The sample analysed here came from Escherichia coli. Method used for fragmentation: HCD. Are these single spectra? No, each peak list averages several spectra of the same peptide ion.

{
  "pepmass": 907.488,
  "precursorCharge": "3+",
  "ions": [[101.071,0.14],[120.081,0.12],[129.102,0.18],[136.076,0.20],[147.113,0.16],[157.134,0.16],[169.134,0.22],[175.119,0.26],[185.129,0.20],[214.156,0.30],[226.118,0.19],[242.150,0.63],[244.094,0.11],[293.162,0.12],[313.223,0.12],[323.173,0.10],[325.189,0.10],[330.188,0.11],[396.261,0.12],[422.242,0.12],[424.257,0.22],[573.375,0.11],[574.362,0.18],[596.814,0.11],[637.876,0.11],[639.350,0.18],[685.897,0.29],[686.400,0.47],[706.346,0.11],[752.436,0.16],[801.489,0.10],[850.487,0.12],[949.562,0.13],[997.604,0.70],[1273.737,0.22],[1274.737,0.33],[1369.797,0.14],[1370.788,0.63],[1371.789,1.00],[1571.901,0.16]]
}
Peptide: IAGVYDSLYTAIENNVPVNLSQLVK [90%]
Modifications: none | Monoisotopic mass: 2719.4432 Da | Explained intensity: 38% | Backbone bonds with an ion: 7 of 24 | Protein match: Formate hydrogenlyase regulatory protein HycA (hycA, P0AEV4) | Stretches of unproven order: I1-A2, V4-S7, L8-V16, P17-V18, N19-L20, S21-V24
Interpreted peaks: y9 = 997.604; b3 = 242.150; a3 = 214.156; int. PVNL = 424.257; imm Y = 136.076; b2 = 185.129; y1-H2O = 129.102; y5 = 574.362; int. PVNLSQ = 639.350; a2 = 157.134; y1 = 147.113; imm Q = 101.071; b7 = 706.346; y7 = 801.489